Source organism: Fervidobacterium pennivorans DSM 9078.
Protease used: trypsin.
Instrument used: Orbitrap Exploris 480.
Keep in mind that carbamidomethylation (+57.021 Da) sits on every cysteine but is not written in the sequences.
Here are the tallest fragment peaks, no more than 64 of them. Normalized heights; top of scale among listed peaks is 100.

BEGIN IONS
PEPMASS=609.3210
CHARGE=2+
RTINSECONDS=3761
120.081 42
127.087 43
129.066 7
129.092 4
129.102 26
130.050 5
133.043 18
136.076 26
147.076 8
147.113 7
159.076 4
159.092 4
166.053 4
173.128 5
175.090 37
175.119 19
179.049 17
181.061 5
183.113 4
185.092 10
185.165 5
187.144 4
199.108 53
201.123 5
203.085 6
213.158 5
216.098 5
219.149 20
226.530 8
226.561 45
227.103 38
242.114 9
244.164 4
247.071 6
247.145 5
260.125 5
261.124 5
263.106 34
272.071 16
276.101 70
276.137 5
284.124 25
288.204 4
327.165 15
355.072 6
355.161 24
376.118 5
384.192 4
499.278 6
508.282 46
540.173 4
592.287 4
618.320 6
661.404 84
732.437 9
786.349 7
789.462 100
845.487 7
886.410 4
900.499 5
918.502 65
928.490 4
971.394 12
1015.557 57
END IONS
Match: AMPEGAPYILR
Probability: 99%
Molecular formula: C55H88N14O15S; Calculated mass: 1216.6274 Da; Bonds covered: 7 of 10; Protein's organism: Fervidobacterium pennivorans; Neutral mass: 1216.627 Da; Order not shown by the fragments: A1-M2, P7-I9
Fragment ions: y(1) 175.119, y(2) 288.204, y(5) 661.404, y(6) 732.437, y(7) 789.462, y(8) 918.502, y(9) 1015.557, y(9)++ 508.282, b(2) 203.085, y(8)-H2O 900.499, y(9)-H2O++ 499.278, a(2) 175.090, internal GA 129.066, internal PE-CO 199.108, internal PE 227.103, internal PY 261.124, internal PEG 284.124, internal PEGA 355.161, immonium Y 136.076